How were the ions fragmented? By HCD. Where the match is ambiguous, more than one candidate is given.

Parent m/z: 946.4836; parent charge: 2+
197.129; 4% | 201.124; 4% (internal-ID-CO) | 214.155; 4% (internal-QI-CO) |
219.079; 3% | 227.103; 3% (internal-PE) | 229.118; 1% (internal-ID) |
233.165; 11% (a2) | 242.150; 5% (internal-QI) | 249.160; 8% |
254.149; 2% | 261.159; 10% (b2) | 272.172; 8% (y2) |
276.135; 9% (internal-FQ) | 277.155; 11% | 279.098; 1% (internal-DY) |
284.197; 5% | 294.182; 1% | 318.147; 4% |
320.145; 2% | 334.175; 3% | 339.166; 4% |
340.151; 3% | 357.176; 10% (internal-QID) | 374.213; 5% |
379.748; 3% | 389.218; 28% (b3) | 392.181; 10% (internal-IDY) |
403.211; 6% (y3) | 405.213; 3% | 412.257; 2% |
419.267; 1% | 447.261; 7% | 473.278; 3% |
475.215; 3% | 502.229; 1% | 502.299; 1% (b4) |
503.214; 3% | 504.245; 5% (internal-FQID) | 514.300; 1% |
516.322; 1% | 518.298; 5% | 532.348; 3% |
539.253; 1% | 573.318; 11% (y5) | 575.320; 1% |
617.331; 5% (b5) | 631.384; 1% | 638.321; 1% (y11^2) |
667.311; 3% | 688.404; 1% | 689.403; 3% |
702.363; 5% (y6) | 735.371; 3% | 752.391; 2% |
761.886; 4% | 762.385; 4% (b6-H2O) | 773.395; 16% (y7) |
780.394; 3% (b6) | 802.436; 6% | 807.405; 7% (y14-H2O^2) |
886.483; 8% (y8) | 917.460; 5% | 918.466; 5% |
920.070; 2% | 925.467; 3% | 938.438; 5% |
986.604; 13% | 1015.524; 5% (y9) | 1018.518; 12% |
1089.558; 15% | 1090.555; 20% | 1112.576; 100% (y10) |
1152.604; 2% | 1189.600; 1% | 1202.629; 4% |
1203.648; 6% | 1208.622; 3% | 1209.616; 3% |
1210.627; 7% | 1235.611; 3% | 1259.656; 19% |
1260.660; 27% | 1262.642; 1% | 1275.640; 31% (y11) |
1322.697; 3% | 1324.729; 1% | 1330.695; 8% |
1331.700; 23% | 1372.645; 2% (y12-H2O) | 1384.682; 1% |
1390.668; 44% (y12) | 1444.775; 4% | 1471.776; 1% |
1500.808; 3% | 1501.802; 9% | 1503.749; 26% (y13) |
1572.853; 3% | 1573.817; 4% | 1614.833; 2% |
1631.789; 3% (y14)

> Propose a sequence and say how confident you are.
LFQIDYPEIAEGIMPR - near certain, 99%

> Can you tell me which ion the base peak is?
m/z 1112.576 = y10; the last 10 residues (PEIAEGIMPR), charge 1+.

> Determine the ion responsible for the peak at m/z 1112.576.
At m/z 1112.576 the ion is y10, which denotes the last 10 residues (PEIAEGIMPR), charge 1+.

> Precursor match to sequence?
We calculate m/z 946.4848, so the error is -1.2 ppm.

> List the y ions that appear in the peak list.
y2, y3, y5, y6, y7, y8, y9, y10, y11, y12, y13 and y14.